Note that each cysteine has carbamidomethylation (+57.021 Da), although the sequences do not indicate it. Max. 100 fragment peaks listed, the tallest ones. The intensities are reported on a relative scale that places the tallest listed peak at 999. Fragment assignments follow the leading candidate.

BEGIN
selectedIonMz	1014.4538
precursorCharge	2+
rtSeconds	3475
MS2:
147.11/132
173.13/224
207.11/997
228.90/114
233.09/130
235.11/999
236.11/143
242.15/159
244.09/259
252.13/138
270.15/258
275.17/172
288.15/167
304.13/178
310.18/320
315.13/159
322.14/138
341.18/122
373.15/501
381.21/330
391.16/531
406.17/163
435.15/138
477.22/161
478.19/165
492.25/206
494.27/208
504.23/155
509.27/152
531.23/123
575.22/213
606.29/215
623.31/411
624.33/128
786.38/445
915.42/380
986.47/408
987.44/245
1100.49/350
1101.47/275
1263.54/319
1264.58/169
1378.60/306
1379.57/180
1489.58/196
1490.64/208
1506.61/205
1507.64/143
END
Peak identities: {"y1 +K": 147.11, "y2 +Y": 310.18, "y3 +A": 381.21, "y4 +Q": 509.27, "y5 +N": 623.31, "y6 +Y": 786.38, "y7 +E": 915.42, "y8 +A": 986.47, "y9 +N": 1100.49, "y11 +DY": 1378.60, "b2 +AY": 235.11, "b3 +S": 322.14, "y4-NH3": 492.25, "y5-NH3": 606.29, "b3-H2O": 304.13, "b4-H2O": 391.16, "a2": 207.11, "int. IQ": 242.15, "int. QD": 244.09, "int. SSI-H2O": 270.15, "int. SSI": 288.15, "int. NAE": 315.13, "int. YNQ": 406.17}
First choice: AYSSIQDYNAEYNQAYK (confidence 0.99)
Modified residues: none
Molecular formula: C90H126N22O32
Calculated monoisotopic mass: 2026.8908 Da
Precursor error: +1.1 ppm
Share of listed intensity explained: 62%
Cleavages seen: 12 of 16
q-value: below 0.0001
Taxon: Streptococcus pneumoniae
Residues the ladder does not order: A1-Y2, S4-Q6, D7-Y8

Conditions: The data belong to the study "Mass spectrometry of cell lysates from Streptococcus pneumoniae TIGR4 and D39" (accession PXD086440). Organisms in this study: Streptococcus pneumoniae TIGR4 and Streptococcus pneumoniae D39. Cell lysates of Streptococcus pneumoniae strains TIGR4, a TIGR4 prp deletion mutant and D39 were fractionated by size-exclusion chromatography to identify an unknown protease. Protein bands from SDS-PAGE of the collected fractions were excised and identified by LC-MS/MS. Enzyme used for proteolysis: trypsin. Acquired on Q Exactive HF.